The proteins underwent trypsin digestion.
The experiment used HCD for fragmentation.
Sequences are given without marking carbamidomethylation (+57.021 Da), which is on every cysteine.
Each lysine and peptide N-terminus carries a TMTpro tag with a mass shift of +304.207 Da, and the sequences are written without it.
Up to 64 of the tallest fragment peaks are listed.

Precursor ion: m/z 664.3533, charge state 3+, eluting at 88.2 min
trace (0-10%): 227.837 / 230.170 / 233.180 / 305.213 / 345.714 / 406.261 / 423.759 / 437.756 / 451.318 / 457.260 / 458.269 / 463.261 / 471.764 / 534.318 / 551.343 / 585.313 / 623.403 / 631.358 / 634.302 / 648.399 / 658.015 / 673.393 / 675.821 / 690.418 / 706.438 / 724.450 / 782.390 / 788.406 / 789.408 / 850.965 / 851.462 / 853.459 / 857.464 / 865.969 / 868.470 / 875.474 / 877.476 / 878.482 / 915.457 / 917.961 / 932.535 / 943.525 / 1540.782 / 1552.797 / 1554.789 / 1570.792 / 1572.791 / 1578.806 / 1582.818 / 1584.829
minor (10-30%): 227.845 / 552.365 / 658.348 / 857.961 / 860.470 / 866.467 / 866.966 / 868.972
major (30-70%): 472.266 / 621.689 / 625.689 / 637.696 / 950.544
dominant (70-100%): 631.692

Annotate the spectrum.
  305.21 cleaved tag
  345.71 b3 2+
  406.26 b1
  437.76 b5 2+
  451.32 y1
  472.27 b6-H3PO4 2+
  534.32 b2
  552.37 y2
  585.31 b8-H3PO4 2+
  623.40 y3
  631.69 precursor-H3PO4 3+
  634.30 b8 2+
  658.35 precursor-H2O 3+
  673.39 b3-NH3
  675.82 b9-H2O 2+
  690.42 b3
  706.44 y4-H2O
  724.45 y4
  932.54 y6-H2O
  943.53 b6-H3PO4
  950.54 y6

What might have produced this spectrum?
TQRPSS[Phospho]PETATK, probability 98%

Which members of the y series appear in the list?
y1, y2, y3, y4 and y6.

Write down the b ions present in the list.
b1, b2, b3, b5 and b8.

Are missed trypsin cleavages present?
Zero missed sites.